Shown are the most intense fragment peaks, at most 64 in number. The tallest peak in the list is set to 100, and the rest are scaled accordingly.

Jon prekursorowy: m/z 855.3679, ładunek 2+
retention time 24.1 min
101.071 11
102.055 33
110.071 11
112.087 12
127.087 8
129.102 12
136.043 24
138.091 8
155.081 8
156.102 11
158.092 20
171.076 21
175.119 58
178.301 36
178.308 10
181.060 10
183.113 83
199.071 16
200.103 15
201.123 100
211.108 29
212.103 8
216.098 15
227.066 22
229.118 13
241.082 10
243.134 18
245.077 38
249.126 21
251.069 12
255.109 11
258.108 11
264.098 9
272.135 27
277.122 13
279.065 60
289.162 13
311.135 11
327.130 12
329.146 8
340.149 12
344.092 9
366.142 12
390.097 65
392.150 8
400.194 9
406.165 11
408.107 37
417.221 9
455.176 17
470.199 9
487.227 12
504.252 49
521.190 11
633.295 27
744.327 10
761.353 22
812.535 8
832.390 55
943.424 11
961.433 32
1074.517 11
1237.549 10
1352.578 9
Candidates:
1. EVEDM[Dioxidation]LEAQESQNR | good, 90%
Modified residues: dioxidation on M5
Elemental formula: C66H108N20O31S
Precursor mass error: +0.1 ppm
Bond coverage: 12 of 13
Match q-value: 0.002
Neutral mass: 1708.721 Da
Fragment annotation: a2 = 201.123, EDM[Dioxidation]-18 internal = 390.097, DM[Dioxidation] internal = 279.065, y1 = 175.119, y7 = 832.390, y4 = 504.252, ED internal = 245.077, EDM[Dioxidation] internal = 408.107, a1 = 102.055, y8 = 961.433, b2-18 = 211.108, y2-17 = 272.135, y5 = 633.295, y6 = 761.353, ED-18 internal = 227.066, M[Dioxidation]L-28 internal = 249.126, y1-17 = 158.092, LE internal = 243.134, b4-18 = 455.176, AQ internal = 200.103, SQ internal = 216.098, b2 = 229.118, M[Dioxidation]L internal = 277.122, y2 = 289.162, DM[Dioxidation]-28 internal = 251.069, b3-18 = 340.149, y4-17 = 487.227, immonium R-17 = 112.087, EAQ-18 internal = 311.135, QE internal = 258.108, y8-18 = 943.424, EDM[Dioxidation]L internal = 521.190, M[Dioxidation]LE internal = 406.165, y9 = 1074.517, immonium Q = 101.071, y6-17 = 744.327, y10 = 1237.549, y11 = 1352.578, y3-17 = 400.194, y3 = 417.221, DM[Dioxidation]L internal = 392.150, EAQ internal = 329.146

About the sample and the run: Species: Scylla paramamosain. Enzymatic digestion was performed using trypsin. The mass spectrometer used was Orbitrap Fusion Lumos, with HCD as the fragmentation method.